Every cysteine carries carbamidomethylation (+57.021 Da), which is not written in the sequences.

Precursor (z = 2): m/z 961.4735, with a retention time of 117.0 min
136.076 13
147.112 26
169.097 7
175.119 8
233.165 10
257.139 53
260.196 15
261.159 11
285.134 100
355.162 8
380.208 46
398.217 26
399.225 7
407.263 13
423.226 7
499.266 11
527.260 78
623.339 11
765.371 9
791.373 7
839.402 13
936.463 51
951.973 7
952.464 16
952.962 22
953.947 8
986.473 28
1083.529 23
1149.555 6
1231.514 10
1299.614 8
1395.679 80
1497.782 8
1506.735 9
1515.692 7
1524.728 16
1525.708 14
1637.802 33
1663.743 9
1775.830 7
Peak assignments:
147.112  y1
233.165  internal-FL-CO
257.139  a2
260.196  y2
261.159  internal-FL
285.134  b2
380.208  b3-H2O
398.217  b3
407.263  y3
499.266  a4
527.260  b4
623.339  y5
839.402  b7
936.463  y8
952.464  p-H2O²⁺
952.962  p-NH3²⁺
986.473  b8
1083.529  b9
1299.614  b11
1395.679  y12
1515.692  b13
1524.728  y13
1637.802  y14
1775.830  b15
Call: HFLEPSQFPSESEFLK (confident, 99%)
Monoisotopic mass: 1920.9258 Da
Mass error: +3.5 ppm
Explained intensity: 84%
Bonds covered: 10 of 15
Neutral mass: 1920.932 Da

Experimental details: Taxon: Homo sapiens. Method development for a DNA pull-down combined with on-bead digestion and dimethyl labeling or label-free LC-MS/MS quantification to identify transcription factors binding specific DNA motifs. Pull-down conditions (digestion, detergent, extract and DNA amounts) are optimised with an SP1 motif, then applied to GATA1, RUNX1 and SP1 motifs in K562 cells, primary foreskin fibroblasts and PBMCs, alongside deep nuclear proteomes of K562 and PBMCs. Peptide fragmentation: HCD.